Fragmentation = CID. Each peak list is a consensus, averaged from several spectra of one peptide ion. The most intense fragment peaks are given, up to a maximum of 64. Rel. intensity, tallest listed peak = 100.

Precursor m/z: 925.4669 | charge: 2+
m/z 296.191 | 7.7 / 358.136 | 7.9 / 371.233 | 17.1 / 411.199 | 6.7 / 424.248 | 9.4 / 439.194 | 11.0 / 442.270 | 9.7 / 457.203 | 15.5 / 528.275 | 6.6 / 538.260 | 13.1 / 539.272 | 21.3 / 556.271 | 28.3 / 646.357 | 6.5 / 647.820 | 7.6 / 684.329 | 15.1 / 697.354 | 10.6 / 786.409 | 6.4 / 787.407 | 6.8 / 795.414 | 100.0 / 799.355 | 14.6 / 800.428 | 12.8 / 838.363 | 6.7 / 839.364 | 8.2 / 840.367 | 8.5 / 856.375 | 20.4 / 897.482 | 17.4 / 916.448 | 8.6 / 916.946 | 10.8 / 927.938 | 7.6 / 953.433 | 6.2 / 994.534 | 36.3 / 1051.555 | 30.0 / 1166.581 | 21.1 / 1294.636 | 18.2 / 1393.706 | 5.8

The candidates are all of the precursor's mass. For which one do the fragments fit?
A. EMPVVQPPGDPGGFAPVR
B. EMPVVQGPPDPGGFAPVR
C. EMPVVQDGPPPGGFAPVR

Candidate C: EMPVVQDGPPPGGFAPVR. Counting the matched b and y ions gives 14 for A, 14 for B and 20 for C.

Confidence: 0.99
Peak annotations:
ion	m/z
y3	371.233
y4	442.270
y6	646.357
y8	800.428
y9	897.482
y10	994.534
y11	1051.555
y12	1166.581
y13	1294.636
y13²⁺	647.820
y14	1393.706
y14²⁺	697.354
y16²⁺	795.414
b3	358.136
b4	457.203
b5	556.271
b6	684.329
b7	799.355
b8	856.375
b9	953.433
y16-H2O²⁺	786.409
b4-H2O	439.194
b5-H2O	538.260
b8-H2O	838.363
a5	528.275
prec-H2O²⁺	916.448
prec-NH3²⁺	916.946
int. PVV	296.191
int. PVVQ	424.248
int. PVVQD	539.272